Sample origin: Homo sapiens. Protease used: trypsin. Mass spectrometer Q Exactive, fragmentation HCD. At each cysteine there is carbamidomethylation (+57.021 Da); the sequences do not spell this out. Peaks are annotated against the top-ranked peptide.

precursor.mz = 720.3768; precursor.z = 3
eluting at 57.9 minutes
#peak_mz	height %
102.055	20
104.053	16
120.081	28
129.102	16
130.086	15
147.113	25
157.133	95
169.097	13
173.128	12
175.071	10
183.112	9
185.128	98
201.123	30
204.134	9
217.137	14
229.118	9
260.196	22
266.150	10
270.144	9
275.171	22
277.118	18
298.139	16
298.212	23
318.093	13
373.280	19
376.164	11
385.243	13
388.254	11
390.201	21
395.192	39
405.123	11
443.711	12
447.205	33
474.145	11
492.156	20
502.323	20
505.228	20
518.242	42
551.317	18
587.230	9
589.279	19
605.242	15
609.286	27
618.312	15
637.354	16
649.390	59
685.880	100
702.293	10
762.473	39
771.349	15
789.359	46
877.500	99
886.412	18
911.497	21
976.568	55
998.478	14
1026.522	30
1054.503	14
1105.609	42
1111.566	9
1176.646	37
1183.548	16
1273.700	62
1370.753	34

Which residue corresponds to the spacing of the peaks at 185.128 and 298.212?
Taking the difference yields 113.084, in agreement with leucine or isoleucine (L/I), residue mass 113.084.

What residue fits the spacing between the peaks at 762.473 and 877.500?
The peaks are 115.027 apart, matching aspartate (D) with residue mass 115.027.

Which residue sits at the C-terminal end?
Residue: lysine (K).

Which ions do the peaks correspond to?
y1 147.113; y2 260.196; y3 373.280; y4 502.323; y5 649.390; y6 762.473; y7 877.500; y8 976.568; y9 1105.609; y10 1176.646; y11 1273.700; y11++ 637.354; y12 1370.753; y12++ 685.880; b2 185.128; b3 298.212; b4 385.243; b8 789.359; b9 886.412; b11 1054.503; b12 1183.548; y1-H2O 129.102; y1-NH3 130.086; b8-H2O 771.349; a2 157.133; internal PA 169.097; internal LS-CO 173.128; internal SS 175.071; internal LS-H2O 183.112; internal LS 201.123; internal EV 229.118; internal PPA 266.150; internal FE 277.118; internal PAE 298.139; internal SDD 318.093; internal IFE 390.201; internal PPAE 395.192; internal SSDD 405.123; internal DIFE 505.228; internal PPAEVD 609.286; Imm-E 102.055; Imm-F 120.081

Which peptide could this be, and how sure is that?
ALLSSSDDPPAEVDIFELLK
ID confidence: 99%
Looks chimeric with: IMNGEADAMSLDGGFVYIAGK (3+), giving y2 204.134; y3 275.171; y4 388.254; y5 551.317; y9 911.497; y10 1026.522